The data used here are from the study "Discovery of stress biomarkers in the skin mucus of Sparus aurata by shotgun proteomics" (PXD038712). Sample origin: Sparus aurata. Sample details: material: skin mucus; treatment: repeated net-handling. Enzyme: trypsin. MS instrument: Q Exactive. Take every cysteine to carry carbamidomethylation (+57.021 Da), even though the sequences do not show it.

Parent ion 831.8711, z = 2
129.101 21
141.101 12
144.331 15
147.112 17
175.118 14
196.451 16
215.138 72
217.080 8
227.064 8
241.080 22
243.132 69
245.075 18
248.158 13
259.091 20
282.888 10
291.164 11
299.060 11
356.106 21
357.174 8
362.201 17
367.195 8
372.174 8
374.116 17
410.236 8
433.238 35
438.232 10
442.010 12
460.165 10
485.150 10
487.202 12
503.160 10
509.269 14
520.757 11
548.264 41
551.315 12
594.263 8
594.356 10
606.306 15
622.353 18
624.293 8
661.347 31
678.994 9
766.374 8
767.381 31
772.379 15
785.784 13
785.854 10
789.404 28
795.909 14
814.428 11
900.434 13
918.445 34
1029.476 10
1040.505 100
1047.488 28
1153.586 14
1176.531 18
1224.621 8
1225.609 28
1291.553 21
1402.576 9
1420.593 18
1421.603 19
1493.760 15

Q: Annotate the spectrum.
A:
ion	m/z
y_1	147.11
y_2	248.16
y_3	362.20
y_4	433.24
y_5	548.26
y_6	661.35
y_7	789.40
y_8	918.45
y_9	1047.49
y_10	1176.53
y_11	1291.55
y_12	1420.59
b_2	243.13
b_3	372.17
b_4	487.20
y_1-H2O	129.10
y_7-NH3	772.38
y_8-H2O	900.43
y_9-H2O	1029.48
y_12-H2O	1402.58
a_2	215.14
internal ED-CO	217.08
internal ED-H2O	227.06
internal EE-H2O	241.08
internal ED	245.08
internal EE	259.09
internal EED-H2O	356.11
internal QLD	357.17
internal EED	374.12
internal EEDE	503.16
y_12 13C	1421.60

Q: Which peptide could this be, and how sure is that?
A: LEEDEEEQLDANTK, secure, 99%

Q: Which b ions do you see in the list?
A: b2, b3 and b4.

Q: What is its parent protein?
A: Sorting nexin 7 (SNX7, A0A671WJ47), residues 14 to 27.

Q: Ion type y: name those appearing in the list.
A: y1, y2, y3, y4, y5, y6, y7, y8, y9, y10, y11 and y12.